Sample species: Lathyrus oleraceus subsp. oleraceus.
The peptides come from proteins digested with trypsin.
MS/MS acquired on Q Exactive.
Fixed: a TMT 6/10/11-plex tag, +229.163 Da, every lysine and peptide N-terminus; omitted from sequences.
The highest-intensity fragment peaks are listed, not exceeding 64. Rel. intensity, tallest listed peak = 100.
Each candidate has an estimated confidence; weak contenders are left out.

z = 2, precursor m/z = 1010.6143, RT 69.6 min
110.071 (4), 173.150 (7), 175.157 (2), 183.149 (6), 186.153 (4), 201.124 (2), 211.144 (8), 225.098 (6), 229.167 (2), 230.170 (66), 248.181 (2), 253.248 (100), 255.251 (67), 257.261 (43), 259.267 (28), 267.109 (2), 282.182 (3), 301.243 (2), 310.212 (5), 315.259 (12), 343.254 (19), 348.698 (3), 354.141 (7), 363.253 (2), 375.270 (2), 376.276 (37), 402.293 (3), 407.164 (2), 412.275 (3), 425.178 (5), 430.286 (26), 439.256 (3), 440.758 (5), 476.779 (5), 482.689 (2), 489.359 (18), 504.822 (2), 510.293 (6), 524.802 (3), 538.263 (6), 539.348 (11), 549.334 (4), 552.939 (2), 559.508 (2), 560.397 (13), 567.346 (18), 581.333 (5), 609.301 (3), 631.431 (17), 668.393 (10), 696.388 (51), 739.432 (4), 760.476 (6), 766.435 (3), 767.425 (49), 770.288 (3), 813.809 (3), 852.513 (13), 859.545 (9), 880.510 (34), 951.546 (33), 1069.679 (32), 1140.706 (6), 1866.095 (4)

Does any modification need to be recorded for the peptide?
No, none.

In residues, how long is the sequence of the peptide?
Residues: 15.

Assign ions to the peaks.
mz,ion
376.276,y_1
489.359,y_2
560.397,y_3
631.431,y_4
760.476,y_5
859.545,y_6
1069.679,y_8
343.254,b_1
430.286,b_2
567.346,b_3
696.388,b_4
767.425,b_5
880.510,b_6
951.546,b_7
524.802,b_8(2+)
766.435,b_13(2+)
412.275,b_2-H2O
549.334,b_3-H2O
315.259,a_1
402.293,a_2
539.348,a_3
668.393,a_4
739.432,a_5
852.513,a_6
183.149,int PL-CO
211.144,int PL
225.098,int SH
267.109,int HE
282.182,int LAP
310.212,int PLV
354.141,int SHE
425.178,int SHEA
439.256,int PLVE
510.293,int PLVEA
581.333,int PLVEAA
110.071,immonium H
230.170,cleaved tag

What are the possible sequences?
LSHEALAPLVEAALK 0.99